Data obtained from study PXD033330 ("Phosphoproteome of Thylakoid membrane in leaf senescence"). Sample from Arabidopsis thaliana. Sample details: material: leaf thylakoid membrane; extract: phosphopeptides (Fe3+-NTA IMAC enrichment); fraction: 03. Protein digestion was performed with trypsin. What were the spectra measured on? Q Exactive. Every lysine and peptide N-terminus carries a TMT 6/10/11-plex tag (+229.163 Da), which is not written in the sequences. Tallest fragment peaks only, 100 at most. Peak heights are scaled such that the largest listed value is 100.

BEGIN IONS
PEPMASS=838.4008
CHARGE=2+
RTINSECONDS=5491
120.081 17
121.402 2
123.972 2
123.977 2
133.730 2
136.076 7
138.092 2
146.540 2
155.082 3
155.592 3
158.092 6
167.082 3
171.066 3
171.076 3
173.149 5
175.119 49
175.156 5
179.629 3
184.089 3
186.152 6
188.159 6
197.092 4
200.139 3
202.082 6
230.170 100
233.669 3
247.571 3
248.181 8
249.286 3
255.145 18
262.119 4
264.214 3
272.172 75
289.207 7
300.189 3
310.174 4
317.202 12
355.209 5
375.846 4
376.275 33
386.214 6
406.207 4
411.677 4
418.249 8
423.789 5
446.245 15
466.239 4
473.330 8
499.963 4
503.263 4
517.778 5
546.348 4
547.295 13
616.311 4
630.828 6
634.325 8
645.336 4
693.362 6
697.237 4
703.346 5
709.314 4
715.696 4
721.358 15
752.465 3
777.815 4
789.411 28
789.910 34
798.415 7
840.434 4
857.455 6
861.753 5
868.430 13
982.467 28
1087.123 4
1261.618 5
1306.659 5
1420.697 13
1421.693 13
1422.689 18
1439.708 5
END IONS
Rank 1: SETSSFNLQT(ph)PR
P(correct): 99%
Formula: C65[13C]4H112N18[15N]O27P
Theoretical neutral mass: 1674.7817 Da
Error: +3.2 ppm
Matched intensity: 64%
Cleavages seen: 9 of 11
Observed mass: 1674.787 Da
Order not fixed by the main ion series: L8-T10
Matched peaks: y1 175.119; y2 272.172; b1 317.202; b2 446.245; b3 547.295; b4 634.325; b5 721.358; b6 868.430; b7 982.467; y1-NH3 158.092; y2-NH3 255.145; y3-H3PO4 355.209; y11-H3PO4 1261.618; b4-H2O 616.311; b5-H2O 703.346; b10-H3PO4 1306.659; a1 289.207; a2 418.249; a5 693.362; a6 840.434; precursor-H3PO4^2 789.411; internal FN 262.119; internal FNLQ 503.263; immonium F 120.081; tag ion 230.170; precursor-H3PO4^2 M+1 789.910